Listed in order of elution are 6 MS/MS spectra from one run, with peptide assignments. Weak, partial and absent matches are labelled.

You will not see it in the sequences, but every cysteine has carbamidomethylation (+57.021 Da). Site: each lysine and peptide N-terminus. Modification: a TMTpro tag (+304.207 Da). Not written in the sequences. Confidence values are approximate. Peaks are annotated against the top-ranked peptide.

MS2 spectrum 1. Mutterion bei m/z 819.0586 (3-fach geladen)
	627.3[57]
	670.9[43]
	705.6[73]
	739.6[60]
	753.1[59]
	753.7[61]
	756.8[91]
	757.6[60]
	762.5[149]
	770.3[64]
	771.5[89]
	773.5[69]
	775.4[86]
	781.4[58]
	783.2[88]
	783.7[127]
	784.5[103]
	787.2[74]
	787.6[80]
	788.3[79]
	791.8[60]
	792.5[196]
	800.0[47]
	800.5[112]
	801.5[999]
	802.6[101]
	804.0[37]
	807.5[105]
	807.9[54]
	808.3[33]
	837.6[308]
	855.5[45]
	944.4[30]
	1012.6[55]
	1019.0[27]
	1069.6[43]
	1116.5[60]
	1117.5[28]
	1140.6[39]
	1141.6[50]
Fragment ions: y6 = 627.3, y15^2 = 756.8, y8 = 783.2, b6 = 944.4, y10 = 1012.6, b8 = 1116.5, b8+i = 1117.5, y11 = 1140.6
Putative peptide: DNGPQQGDAQQTQGVNGHGSR (85%)
Modifications: only the fixed ones | Mass error: -0.7 ppm | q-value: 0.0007 | Species: Streptomyces formicae

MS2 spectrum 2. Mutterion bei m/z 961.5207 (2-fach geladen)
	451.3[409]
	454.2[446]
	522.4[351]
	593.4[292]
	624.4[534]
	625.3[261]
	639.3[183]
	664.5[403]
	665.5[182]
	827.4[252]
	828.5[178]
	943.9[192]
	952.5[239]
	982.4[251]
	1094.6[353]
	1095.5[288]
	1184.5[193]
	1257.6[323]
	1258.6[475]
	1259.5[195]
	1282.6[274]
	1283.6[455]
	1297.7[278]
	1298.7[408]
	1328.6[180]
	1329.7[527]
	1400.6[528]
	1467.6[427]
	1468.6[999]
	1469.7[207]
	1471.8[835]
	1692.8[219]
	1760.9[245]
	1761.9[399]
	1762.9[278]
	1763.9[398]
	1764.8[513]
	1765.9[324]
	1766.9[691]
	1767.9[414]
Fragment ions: y1 = 451.3, y2 = 522.4, y3 = 593.4, b3 = 624.4, b3+i = 625.3, y4 = 664.5, y4+i = 665.5, y5 = 827.4, p-H2O^2 = 952.5, b6 = 982.4, y8 = 1184.5, b8 = 1258.6, b8+i = 1259.5, y9 = 1298.7, b9 = 1329.7, b10 = 1400.6, b11 = 1471.8
Putative peptide: GFDNN(deam)ELYAAAK (55%); or GFDN(deam)NELYAAAK (20%); or GFDNNELYAAAK picked at isotope +1 (10%)
The 1 Da shift has two readings: isotope or deamidation.
Species: Streptomyces formicae

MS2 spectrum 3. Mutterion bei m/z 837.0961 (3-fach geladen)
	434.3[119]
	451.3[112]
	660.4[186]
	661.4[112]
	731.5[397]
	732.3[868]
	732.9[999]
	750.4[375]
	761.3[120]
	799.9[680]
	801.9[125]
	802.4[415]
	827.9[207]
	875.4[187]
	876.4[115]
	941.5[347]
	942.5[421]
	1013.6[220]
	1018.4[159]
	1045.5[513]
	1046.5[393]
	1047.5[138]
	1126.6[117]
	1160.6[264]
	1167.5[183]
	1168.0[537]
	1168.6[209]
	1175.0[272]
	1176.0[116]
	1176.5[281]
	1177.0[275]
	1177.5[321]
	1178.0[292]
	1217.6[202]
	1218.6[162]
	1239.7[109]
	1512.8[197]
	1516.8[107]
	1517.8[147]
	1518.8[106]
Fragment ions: b1 = 434.3, b10^2 = 732.9, b11^2 = 761.3, y8 = 875.4, y8+i = 876.4, b16^2 or b6 = 1018.4, y10 = 1045.5, y10+i = 1046.5, y11 or b7-H2O = 1160.6, b19^2 = 1168.0, y12 = 1217.6, y12+i = 1218.6
Putative peptide: EREVLSCIGDGLSNAEIADR picked at isotope +1 (90%)
Modifications: only the fixed ones | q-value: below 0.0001 | Species: Streptomyces formicae

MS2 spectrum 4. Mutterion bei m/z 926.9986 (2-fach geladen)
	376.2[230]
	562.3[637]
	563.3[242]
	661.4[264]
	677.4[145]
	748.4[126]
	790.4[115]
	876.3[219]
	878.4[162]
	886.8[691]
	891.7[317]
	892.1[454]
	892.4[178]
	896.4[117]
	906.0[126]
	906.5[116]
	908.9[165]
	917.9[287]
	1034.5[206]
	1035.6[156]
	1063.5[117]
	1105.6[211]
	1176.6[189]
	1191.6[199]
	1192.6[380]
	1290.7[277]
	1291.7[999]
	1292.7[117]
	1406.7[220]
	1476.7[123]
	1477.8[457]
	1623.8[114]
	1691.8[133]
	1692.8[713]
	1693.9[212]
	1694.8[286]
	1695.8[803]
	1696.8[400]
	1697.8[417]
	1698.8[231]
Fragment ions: b1 = 376.2, b3 = 562.3, b3+i = 563.3, b4 = 661.4, y7 = 677.4, b5 = 748.4, y8 = 790.4, b7 = 876.3, a8 = 1034.5, y12 = 1191.6, y13 = 1290.7, b12 = 1406.7, y15 = 1476.7
Putative peptide: AADVSAGWLSSGTGLR picked at isotope +1 (99%)
Modifications: only the fixed ones | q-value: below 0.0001 | Species: Streptomyces formicae

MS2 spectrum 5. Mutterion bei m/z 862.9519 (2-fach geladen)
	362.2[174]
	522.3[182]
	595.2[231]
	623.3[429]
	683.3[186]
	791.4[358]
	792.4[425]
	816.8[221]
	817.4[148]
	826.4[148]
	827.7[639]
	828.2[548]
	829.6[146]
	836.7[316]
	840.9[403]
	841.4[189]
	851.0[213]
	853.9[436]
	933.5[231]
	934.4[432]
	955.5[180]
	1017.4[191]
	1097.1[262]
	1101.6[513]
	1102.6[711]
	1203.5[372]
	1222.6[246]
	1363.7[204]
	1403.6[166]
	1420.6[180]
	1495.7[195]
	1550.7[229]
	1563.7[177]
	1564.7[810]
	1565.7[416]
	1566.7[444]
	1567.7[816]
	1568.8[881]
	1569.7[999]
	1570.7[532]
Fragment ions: b1 = 362.2, b2 or y4 = 522.3, a3 = 595.2, b3 = 623.3, b5 = 791.4, p-H2O^2 = 853.9, y8 = 933.5, y10 = 1101.6
Putative peptide: GCTPAPGAWTVFR picked at isotope +1 (65%)

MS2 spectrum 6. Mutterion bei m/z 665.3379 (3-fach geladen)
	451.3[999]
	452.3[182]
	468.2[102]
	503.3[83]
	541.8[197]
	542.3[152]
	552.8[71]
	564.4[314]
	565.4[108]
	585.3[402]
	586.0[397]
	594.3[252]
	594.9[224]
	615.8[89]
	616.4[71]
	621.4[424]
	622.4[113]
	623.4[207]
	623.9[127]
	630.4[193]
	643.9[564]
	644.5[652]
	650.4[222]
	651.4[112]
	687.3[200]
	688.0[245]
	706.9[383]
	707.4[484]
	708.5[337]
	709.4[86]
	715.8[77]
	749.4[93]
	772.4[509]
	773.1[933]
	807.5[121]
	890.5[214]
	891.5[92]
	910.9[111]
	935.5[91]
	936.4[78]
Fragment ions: y4 = 503.3, b7^2 = 541.8, y9^2 = 594.9, b8^2 = 623.4, y10^2 = 630.4, y5 = 650.4, y5+i = 651.4, y6 = 749.4, b13^2 = 910.9, b6 = 935.5
Putative peptide: FGPEAEFYVFDNVR (85%)
Modifications: only the fixed ones | Mass error: +0.6 ppm | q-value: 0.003 | Species: Streptomyces formicae

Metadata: The origin of the sample is Streptomyces formicae. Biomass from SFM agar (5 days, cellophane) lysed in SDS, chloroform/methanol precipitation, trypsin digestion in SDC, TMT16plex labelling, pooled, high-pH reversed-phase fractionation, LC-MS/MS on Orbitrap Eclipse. Conditions of this sample: material: whole-cell biomass; medium: SFM agar; time: 5 days growth. Digest: trypsin. Spectra were recorded on Orbitrap Eclipse using CID fragmentation. MS2 resolution: low (0.5 m/z tolerance).